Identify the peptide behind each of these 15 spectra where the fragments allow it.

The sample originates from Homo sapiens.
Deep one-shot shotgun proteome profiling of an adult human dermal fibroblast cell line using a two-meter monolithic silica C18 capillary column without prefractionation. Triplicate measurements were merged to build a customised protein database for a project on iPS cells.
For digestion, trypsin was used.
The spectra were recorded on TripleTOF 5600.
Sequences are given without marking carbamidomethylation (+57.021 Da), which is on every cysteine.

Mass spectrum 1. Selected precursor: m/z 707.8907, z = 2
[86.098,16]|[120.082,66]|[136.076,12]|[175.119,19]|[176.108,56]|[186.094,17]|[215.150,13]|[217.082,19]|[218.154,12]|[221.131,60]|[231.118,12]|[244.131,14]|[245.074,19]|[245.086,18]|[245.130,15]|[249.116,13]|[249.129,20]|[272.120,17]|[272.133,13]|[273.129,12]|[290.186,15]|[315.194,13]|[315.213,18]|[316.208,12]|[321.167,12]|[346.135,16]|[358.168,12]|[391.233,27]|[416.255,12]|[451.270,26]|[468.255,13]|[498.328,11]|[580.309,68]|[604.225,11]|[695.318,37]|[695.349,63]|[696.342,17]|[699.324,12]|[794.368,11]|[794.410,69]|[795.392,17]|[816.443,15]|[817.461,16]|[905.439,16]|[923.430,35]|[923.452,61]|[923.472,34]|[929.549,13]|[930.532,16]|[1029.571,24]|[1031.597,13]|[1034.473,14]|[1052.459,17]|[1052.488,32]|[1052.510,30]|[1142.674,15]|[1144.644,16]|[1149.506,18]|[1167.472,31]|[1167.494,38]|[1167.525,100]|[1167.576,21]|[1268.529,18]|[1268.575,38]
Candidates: not identified
Neutral mass: 1413.767 Da

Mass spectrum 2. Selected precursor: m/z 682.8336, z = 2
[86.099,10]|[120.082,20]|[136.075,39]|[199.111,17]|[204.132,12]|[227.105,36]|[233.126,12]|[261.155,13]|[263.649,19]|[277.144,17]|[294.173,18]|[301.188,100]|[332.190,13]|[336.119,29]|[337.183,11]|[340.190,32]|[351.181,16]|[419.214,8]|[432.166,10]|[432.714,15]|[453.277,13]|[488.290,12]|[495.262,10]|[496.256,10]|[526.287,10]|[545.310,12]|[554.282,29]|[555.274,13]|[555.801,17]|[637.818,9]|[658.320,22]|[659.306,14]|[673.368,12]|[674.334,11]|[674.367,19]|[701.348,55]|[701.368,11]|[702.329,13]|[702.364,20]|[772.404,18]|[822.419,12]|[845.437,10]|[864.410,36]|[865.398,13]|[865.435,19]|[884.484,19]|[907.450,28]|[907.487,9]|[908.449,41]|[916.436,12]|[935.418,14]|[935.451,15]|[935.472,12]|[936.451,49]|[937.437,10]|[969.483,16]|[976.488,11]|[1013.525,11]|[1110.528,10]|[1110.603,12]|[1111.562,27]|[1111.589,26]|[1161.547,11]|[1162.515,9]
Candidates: {"YGDLANWMIPGK": "low"}
Neutral mass: 1363.653 Da
Peaks accounted for:
y(2)+ 204.13
y(3)+ 301.19
y(5)+ 545.31
y(7)+ 845.44
b(3)+ 336.12
b(10)+ 1161.55
precursor-NH3++ 674.33
Imm-L/I 86.10
Imm-Y 136.08

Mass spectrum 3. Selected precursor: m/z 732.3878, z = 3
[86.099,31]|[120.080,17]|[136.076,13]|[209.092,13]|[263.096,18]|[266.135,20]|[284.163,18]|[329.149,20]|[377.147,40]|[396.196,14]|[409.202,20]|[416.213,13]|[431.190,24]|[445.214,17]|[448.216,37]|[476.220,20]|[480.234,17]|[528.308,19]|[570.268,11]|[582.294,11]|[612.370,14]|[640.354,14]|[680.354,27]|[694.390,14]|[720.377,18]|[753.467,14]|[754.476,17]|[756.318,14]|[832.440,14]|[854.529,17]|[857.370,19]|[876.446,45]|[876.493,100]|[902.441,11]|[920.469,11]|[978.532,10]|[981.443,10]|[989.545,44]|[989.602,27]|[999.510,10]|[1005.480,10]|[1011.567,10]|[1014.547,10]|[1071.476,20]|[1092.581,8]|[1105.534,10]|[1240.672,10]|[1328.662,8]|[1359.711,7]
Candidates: unidentified
Neutral mass: 2194.142 Da

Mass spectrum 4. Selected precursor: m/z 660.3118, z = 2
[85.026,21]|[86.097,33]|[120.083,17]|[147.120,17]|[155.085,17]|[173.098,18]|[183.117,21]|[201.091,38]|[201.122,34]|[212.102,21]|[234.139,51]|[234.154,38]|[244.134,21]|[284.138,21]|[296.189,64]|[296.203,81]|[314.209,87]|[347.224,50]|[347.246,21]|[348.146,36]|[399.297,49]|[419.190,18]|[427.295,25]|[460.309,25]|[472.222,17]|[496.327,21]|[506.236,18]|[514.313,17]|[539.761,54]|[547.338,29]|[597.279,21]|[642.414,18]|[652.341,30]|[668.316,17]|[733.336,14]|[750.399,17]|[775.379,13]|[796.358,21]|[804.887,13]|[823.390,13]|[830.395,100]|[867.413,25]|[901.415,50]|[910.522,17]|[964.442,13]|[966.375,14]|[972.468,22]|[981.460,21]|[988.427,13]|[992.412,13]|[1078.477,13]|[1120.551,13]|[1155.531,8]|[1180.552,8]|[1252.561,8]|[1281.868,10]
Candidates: {"AEFAAPSTDAPDK": "medium"}
Neutral mass: 1318.609 Da
Peaks accounted for:
y(7)+ 733.34
y(8)+ 830.40
y(9)+ 901.42
y(10)+ 972.47
b(2)+ 201.09
b(4)+ 419.19
y(2)-H2O+ 244.13
b(5)-H2O+ 472.22
Imm-F 120.08

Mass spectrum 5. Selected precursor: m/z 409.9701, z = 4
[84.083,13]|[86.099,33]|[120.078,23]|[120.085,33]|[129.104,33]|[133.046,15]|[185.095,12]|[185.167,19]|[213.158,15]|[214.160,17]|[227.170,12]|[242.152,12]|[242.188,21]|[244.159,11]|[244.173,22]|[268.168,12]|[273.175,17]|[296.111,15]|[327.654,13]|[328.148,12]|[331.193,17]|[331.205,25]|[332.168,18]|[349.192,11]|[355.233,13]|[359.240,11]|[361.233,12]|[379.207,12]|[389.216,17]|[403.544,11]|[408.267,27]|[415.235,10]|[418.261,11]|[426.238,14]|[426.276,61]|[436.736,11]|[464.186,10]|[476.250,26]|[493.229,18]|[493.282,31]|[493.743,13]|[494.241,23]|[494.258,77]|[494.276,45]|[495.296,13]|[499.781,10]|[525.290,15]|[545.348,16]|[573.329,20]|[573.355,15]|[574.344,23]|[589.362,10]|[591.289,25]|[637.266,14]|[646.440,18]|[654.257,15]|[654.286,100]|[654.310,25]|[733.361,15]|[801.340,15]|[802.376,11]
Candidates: no confident match
Neutral mass: 1635.851 Da

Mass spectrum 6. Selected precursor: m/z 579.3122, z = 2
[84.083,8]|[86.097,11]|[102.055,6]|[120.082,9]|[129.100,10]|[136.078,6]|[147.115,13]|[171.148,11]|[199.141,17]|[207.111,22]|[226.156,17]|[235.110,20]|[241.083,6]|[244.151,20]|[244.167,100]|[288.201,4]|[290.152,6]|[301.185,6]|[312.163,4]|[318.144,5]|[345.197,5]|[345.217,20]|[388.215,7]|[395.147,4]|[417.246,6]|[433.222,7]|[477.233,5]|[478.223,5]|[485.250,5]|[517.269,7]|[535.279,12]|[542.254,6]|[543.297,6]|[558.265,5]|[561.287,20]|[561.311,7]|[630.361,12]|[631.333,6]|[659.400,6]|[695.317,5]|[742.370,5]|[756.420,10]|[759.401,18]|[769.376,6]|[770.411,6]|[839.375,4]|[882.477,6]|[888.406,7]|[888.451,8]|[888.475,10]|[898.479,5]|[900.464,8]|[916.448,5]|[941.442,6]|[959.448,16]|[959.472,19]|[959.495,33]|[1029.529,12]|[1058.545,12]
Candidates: {"VVAEELENVR": "fairly high"}
Share of listed intensity explained: 20%; Organism: Homo sapiens; Neutral mass: 1156.610 Da; Order not shown by the fragments: E7-R10
Peaks accounted for:
y(4)+ 517.27
y(5)+ 630.36
y(6)+ 759.40
y(7)+ 888.45
y(8)+ 959.47
y(9)+ 1058.55
b(2)+ 199.14
y(6)-NH3+ 742.37
a(2)+ 171.15
Imm-L/I 86.10
Imm-E 102.06

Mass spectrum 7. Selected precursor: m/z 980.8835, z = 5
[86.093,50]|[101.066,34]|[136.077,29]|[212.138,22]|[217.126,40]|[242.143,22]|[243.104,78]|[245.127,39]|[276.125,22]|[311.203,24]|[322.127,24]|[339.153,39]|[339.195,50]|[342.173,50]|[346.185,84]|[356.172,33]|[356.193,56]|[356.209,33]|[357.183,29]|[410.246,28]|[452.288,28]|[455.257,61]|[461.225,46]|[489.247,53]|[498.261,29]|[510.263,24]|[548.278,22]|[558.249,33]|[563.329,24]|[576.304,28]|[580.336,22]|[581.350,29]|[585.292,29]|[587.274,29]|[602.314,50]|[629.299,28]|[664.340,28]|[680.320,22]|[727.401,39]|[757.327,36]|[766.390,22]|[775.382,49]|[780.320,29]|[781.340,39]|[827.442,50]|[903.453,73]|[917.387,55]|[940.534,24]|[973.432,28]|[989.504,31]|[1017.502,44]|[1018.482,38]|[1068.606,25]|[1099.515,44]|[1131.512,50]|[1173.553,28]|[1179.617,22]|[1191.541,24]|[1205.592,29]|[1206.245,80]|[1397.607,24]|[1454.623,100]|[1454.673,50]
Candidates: unknown
Neutral mass: 4899.381 Da

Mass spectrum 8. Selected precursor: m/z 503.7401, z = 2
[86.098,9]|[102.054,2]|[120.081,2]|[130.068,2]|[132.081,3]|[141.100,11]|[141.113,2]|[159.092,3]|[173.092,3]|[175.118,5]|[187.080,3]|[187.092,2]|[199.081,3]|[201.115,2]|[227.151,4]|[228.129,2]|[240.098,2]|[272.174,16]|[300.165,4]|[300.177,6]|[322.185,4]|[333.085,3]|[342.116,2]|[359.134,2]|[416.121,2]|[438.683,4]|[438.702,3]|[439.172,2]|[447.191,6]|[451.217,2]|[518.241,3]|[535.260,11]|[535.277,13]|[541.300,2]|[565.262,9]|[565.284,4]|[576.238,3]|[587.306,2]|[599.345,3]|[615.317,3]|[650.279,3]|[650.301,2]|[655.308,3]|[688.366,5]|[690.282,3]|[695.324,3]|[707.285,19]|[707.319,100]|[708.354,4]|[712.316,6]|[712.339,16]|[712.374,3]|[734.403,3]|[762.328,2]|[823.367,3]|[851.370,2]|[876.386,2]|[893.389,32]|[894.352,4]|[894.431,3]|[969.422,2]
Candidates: no reliable match
Neutral mass: 1005.466 Da

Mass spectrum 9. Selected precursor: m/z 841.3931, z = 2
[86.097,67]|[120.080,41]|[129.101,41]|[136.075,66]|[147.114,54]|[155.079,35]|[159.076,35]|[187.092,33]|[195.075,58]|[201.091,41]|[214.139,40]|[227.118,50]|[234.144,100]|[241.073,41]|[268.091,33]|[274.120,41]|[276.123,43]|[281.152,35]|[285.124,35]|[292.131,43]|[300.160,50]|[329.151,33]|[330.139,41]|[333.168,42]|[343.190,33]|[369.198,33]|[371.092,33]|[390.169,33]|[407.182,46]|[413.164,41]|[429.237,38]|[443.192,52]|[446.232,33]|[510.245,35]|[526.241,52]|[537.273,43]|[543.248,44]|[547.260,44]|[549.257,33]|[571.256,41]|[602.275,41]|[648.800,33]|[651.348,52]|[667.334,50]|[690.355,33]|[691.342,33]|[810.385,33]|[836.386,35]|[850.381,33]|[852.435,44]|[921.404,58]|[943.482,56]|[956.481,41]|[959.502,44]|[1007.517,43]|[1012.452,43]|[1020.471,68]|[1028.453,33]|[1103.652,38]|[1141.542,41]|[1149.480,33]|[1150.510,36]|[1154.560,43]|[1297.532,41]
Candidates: {"GTGGIFEVCWNAAGDK": "very low"}
Neutral mass: 1680.772 Da
Peaks accounted for:
y(1)+ 147.11
y(9)+ 1020.47
y(10)+ 1149.48
y(11)++ 648.80
b(2)+ 159.08
b(9)+ 921.40
y(1)-H2O+ 129.10
Imm-L/I 86.10
Imm-F 120.08

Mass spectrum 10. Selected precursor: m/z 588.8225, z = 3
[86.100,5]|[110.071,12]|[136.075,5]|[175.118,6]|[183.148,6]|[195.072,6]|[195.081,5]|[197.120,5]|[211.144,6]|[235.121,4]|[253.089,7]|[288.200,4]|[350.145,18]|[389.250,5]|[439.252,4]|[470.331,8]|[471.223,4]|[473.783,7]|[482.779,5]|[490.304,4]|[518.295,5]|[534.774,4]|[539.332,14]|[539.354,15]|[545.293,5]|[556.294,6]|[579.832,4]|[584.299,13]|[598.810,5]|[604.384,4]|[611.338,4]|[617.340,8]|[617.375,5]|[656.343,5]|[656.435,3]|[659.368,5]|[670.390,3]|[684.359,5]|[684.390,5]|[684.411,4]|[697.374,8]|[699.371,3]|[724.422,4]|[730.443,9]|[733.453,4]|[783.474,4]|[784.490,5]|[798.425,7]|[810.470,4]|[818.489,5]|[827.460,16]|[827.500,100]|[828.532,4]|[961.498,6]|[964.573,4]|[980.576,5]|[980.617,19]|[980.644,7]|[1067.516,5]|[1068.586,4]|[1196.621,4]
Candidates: unknown
Neutral mass: 1763.446 Da

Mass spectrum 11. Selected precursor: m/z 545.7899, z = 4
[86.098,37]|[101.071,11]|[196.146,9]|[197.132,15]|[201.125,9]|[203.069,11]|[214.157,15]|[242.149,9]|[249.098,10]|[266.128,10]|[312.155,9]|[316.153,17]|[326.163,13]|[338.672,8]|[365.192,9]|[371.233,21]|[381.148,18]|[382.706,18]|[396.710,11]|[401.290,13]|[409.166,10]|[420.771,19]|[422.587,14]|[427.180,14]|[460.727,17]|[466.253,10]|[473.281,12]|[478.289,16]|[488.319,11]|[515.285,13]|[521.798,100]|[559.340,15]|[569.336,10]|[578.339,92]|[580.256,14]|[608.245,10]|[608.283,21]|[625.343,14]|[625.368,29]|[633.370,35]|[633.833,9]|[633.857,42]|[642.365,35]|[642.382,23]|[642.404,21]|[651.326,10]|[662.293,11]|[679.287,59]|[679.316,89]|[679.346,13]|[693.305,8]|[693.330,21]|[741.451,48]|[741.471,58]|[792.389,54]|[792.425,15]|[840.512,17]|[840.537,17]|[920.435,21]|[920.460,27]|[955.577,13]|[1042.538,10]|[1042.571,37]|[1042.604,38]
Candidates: no peptide assigned
Neutral mass: 2179.130 Da

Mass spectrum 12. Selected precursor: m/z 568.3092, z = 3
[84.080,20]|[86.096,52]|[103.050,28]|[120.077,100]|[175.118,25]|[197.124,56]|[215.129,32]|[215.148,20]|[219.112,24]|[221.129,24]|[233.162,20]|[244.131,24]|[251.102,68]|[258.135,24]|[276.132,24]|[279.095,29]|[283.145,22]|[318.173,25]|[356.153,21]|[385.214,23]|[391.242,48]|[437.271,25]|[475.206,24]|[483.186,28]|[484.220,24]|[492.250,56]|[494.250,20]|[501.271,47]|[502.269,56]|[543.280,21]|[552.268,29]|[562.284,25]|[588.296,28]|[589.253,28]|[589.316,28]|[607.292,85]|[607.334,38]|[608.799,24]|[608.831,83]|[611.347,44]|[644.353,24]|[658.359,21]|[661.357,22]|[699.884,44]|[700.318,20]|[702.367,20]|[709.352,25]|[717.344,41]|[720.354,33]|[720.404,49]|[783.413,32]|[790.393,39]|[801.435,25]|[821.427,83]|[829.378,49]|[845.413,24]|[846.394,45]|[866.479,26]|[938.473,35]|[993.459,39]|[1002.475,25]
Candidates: not identified
Neutral mass: 1701.906 Da

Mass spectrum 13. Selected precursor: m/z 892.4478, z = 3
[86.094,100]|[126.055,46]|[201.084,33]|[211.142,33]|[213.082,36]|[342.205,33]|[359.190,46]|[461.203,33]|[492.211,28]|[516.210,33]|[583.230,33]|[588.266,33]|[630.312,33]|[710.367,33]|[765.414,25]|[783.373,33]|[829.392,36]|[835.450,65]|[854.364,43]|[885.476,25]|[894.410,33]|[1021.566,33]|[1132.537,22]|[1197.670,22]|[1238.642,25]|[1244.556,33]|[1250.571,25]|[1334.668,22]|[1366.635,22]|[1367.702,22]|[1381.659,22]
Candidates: no peptide assigned
Neutral mass: 2674.322 Da

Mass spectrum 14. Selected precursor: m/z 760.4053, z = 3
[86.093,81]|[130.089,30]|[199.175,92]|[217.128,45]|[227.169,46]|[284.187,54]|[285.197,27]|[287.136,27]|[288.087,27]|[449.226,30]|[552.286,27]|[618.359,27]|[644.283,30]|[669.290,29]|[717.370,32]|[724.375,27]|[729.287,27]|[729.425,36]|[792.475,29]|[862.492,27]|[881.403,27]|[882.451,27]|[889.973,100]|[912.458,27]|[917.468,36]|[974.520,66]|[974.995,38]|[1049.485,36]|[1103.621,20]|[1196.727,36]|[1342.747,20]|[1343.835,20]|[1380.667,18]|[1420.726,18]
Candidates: no peptide assigned
Neutral mass: 2278.194 Da

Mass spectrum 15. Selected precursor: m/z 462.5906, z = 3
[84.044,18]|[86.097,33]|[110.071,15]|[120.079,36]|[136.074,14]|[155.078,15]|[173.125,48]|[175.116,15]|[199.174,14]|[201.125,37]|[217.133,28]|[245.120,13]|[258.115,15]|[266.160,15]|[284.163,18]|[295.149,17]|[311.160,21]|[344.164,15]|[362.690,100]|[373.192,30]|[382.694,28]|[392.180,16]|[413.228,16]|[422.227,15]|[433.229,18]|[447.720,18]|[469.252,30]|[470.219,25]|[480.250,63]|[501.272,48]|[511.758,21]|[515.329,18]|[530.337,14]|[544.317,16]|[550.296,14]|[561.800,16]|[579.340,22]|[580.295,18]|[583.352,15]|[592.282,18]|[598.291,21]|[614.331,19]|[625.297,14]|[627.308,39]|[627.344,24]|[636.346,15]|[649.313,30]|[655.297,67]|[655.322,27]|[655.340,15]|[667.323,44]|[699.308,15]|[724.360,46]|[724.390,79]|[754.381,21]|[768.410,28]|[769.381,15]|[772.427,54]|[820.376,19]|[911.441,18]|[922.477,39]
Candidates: unknown
Neutral mass: 1384.750 Da